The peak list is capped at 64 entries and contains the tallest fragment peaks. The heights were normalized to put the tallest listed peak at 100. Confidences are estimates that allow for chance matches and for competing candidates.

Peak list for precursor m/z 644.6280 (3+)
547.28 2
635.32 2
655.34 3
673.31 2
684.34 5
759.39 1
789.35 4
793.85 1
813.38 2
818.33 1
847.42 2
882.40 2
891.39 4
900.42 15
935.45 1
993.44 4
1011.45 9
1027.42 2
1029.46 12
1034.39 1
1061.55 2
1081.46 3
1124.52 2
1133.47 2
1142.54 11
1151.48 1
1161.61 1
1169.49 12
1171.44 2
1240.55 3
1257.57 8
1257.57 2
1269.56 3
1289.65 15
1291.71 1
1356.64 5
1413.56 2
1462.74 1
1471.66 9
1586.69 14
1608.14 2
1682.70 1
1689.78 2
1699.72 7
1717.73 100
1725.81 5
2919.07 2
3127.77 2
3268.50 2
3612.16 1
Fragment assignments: 547.28 = y5, 684.34 = y6 +H, 813.38 = y7 +E, 900.42 = y8 +S, 1029.46 = y9 +E, 1142.54 = y10 +I, 1257.57 = y11 +D, 1356.64 = y12 +V, 1471.66 = y13 +D, 1586.69 = y14 +D, 793.85 = y14^2, 1717.73 = y15 +M, 882.40 = y8-H2O, 1011.45 = y9-H2O, 1124.52 = y10-H2O, 1240.55 = y11-NH3, 1699.72 = y15-H2O
Top hit: TLMDDVDIESEHNQGTK, probability 99%
Modifications: none
Mass error: +2.2 ppm
Matched intensity: 67%
Cleavages seen: 11 of 16
Protein: Serine-protein kinase RsbW (rsbW, Q18C93)
Protein positions: 108-124
Precursor neutral mass: 1930.862 Da
Order taken from the database: T1-L2, N13-K17

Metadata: The sample under study is from Clostridioides difficile 630. Experimental condition: strain: 630; method: 15N metabolic labelling; ZIC-HILIC fractionation; nanoLC FT-ICR MS/MS. Protease used: trypsin.